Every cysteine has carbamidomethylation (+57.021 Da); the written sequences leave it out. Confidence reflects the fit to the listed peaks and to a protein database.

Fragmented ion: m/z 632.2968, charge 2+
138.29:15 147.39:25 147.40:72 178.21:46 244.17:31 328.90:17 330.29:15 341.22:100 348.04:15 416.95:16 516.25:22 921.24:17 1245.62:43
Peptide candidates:
1. MTHM(ox)VGSYPPK (0.85)
2. M(ox)THMVGSYPPK (0.05)
Positional isomers that this scan does not fully resolve.
Modifications: oxidation on M4
Chemical formula: C55H86N14O16S2
Precursor mass error: +0.2 ppm
Matched intensity: 35%
Precursor neutral mass: 1262.579 Da
Fragment ions for the leading candidate:
244.17,y2
341.22,y3
516.25,y9²⁺

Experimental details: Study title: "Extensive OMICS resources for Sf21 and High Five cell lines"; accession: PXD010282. Species listed for the study: Spodoptera frugiperda and Trichoplusia ni. Enzymatic digestion was performed using trypsin. Peaks come from MaxQuant's processed lists, in which most multiply charged fragments are given as 1+.